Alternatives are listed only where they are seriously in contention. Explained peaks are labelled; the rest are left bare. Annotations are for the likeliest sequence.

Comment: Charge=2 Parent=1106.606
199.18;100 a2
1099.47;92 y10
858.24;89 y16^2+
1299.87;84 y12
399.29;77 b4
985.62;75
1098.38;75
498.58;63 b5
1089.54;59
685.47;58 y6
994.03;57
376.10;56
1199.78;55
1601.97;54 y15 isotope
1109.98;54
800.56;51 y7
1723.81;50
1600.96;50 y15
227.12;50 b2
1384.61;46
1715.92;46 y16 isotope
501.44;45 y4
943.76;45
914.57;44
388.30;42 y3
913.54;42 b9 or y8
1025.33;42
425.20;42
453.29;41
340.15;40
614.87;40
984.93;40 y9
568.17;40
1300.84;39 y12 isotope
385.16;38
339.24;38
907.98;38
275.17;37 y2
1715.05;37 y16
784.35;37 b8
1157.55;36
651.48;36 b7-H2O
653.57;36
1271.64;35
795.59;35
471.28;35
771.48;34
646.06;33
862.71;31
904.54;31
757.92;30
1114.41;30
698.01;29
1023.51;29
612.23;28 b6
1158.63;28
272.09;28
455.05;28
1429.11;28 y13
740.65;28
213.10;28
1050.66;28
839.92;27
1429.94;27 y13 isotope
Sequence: LLGDVNGDETVDAIDLAILKK
Match probability: 99%
Other possibilities: -
Chemical formula: C97H166N24O34
Explained intensity: 44%
Bonds covered: 13 of 20
Source protein: Endoglucanase F (celCCF, P37698)
Protein positions: 664-684
Organism: Ruminiclostridium cellulolyticum
Neutral mass: 2211.197 Da
Residues the ladder does not order: G3-D4, G7-D8, T10-V11, A13-I14, L16-A17

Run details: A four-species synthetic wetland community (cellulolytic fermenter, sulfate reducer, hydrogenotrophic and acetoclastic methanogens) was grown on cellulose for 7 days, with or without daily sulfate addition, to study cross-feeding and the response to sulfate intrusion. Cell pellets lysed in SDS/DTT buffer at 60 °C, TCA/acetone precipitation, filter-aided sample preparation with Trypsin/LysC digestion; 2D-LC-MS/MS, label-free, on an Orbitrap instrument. The sample: organism: Ruminiclostridium cellulolyticum + Desulfovibrio vulgaris + Methanospirillum hungatei + Methanosaeta concilii; strain: H10 + Hildenborough + JF-1 + GP6; material: cells (quad-culture cell pellet); medium: modified VM medium with 10 g/L cellulose. Proteins were digested with trypsin. The instrument in this experiment was LTQ Orbitrap Elite; ions were fragmented by HCD. Fragment tolerance: 0.5 m/z.